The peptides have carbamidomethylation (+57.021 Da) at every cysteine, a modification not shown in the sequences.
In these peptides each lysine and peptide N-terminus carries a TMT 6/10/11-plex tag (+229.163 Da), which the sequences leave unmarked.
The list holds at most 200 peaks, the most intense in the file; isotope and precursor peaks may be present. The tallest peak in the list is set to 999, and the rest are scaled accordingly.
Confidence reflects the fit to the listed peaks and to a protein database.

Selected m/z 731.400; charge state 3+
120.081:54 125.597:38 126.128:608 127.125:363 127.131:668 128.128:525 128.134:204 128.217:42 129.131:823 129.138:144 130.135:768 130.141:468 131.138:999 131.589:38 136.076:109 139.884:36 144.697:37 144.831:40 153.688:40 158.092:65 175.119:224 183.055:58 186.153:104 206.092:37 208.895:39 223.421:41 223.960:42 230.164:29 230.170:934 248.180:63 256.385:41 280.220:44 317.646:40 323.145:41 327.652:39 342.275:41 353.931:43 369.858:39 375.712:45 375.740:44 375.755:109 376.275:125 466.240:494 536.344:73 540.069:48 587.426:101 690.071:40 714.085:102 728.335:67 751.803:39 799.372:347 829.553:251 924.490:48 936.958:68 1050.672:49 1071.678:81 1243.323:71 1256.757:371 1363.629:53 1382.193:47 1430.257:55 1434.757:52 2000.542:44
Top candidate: KLELEANHAFDQYR
Match confidence: 99%
PTMs: only the fixed ones | Matched intensity: 82% | Bond coverage: 8 of 13 | Neutral mass: 2191.178 Da | Residues whose order the peaks leave open: L2-E3, L4-E5, A6-N7, F10-D11, Q12-Y13
Peak labels:
- reporter ion, 131.138
- tag ion, 230.170
- reporter ion, 129.131
- reporter ion, 130.135
- reporter ion, 127.131
- reporter ion, 126.128
- reporter ion, 128.128
- y3, 466.240
- reporter ion, 130.141
- b7, 1256.757
- reporter ion, 127.125
- y6, 799.372
- b3, 829.553
- y1, 175.119
- reporter ion, 128.134
- reporter ion, 129.138
- Imm-Y, 136.076
- b1, 587.426
- b5, 1071.678
- b5²⁺, 536.344
- y5, 728.335
- y1-NH3, 158.092
- Imm-F, 120.081
- y11, 1363.629
- int. ANH, 323.145

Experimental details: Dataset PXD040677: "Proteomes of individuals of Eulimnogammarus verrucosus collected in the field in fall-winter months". Recorded for this sample: organism: Eulimnogammarus verrucosus; material: whole body; setting: lake littoral, field collected. Proteins were proteolysed with trypsin. Which instrument? Q Exactive HF. Processing: isotope clusters collapsed and converted to charge 1; other peaks left as measured.